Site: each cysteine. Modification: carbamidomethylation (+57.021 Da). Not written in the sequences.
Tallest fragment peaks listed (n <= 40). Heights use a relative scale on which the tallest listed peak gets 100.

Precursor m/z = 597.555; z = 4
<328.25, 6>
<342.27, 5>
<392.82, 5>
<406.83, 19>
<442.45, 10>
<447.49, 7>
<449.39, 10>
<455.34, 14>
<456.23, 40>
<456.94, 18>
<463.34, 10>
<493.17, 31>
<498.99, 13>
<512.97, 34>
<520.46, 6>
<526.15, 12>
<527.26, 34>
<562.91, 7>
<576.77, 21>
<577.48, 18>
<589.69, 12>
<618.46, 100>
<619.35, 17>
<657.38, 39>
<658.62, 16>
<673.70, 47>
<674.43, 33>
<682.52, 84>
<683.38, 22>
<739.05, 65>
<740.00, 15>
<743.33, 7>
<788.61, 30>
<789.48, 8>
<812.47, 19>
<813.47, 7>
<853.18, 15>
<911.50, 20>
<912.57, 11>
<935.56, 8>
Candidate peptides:
1. VGRQELEVIQGGQHISFTCTK: 90%
PTMs: only the fixed ones
Molecular formula: C102H167N31O33S
Intensity explained: 61%
Cleavages seen: 7 of 20
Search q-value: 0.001
Source protein: Uncharacterized protein (CHLRE_09g392692v5, A8J073)
Organism: Chlamydomonas reinhardtii
Observed mass: 2386.191 Da
Annotated peaks: y11^2 = 618.46, y12^2 = 682.52, y13^2 = 739.05, b8^2 = 456.23, b9^2 = 512.97, y13^3 = 493.17, y14^2 = 788.61, b10^2 = 576.77, b8 = 911.50, b7^2 or y11-H2O^3 = 406.83, b7 = 812.47, y15^2 = 853.18, y12^3 = 455.34, y14^3 = 526.15, y10^2 = 589.69, b8+i = 912.57, y6 = 743.33, b7+i = 813.47, b6^2 = 342.27

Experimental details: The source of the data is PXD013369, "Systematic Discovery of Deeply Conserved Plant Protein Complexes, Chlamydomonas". The material is from Chlamydomonas reinhardtii. Sample details: run type: fraction series; strain: UTEX 2337 (cell wall-less); material: whole cells; extract: nuclear extract (CelLytic PN kit); method: size exclusion fractionation (BioSep-SEC-s4000), Orbitrap Fusion; fraction: 34. Protease for the digest: trypsin. Fragments were measured at unit resolution, so match them within 0.5 m/z.